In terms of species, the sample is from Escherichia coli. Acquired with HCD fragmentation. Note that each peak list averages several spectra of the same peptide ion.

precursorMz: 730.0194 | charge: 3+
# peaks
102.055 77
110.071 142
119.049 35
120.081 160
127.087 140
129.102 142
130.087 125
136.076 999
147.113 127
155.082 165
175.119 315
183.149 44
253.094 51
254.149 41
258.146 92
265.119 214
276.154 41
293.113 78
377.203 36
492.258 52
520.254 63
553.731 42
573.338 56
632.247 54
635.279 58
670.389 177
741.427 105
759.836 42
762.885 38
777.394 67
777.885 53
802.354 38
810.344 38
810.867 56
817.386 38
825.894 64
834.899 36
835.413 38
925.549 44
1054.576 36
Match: GPLDHDGFSAVEAIAPGVIER plus a potassium ion in place of a proton (+37.956 Da), site not determined
Reliability: 90%
Species: Escherichia coli
Labelled peaks: 102.055 -> Imm-E, 110.071 -> Imm-H, 120.081 -> Imm-F, 127.087 -> a2, 155.082 -> b2, 175.119 -> y1, 254.149 -> int. PGV, 258.146 -> int. SAV, 492.258 -> a5, 520.254 -> b5, 573.338 -> y5, 670.389 -> y6, 741.427 -> y7, 759.836 -> b15 2+, 825.894 -> y16-H2O 2+, 834.899 -> y16 2+, 835.413 -> y16 2+ M+1, 925.549 -> y9